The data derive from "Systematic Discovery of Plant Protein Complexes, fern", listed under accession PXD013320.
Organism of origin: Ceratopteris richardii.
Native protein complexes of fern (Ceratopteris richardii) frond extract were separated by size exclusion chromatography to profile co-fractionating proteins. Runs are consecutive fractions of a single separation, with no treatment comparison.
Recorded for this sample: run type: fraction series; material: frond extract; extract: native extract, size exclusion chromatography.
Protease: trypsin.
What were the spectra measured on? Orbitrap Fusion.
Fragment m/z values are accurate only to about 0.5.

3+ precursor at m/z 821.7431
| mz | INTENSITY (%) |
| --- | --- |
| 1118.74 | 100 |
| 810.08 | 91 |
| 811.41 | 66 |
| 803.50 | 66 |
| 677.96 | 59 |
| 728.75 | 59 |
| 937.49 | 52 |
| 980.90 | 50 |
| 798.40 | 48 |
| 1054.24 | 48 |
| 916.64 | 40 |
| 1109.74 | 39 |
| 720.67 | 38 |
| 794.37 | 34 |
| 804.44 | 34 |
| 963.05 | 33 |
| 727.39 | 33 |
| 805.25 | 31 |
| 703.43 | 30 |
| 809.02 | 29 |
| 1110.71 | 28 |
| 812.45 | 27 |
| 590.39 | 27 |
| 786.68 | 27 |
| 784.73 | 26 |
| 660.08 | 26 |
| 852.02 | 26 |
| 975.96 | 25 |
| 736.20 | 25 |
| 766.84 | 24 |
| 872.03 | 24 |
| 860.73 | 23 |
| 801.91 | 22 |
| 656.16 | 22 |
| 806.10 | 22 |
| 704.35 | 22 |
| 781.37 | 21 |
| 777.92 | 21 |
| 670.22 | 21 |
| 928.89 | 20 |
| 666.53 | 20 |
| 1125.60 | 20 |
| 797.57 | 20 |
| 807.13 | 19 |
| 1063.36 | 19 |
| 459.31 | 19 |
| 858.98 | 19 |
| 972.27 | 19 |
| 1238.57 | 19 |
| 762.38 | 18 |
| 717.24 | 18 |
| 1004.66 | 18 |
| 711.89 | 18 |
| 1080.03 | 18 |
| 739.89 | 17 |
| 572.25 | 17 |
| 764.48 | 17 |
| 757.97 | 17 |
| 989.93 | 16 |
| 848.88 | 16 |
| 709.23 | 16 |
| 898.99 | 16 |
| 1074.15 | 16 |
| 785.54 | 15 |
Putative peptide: LNEFQEDIVHISTSFLGETQR (prob. 0.99)
Elemental formula: C108H167N29O37; Theoretical neutral mass: 2462.2078 Da; Intensity explained: 26%; Bonds covered: 11 of 20; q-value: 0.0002; Order taken from the database: L1-N2, I8-H10, S12-T13, S14-F15, G17-R21
Fragment ions: 1118.74: y19 2+, 937.49: y8, 980.90: y17 2+, 1054.24: y18 2+, 916.64: y16 2+, 794.37: y14 2+, 703.43: y6, 590.39: y5, 852.02: y15 2+, 670.22: b11 2+, 1125.60: y10, 1238.57: y11, 572.25: y5-H2O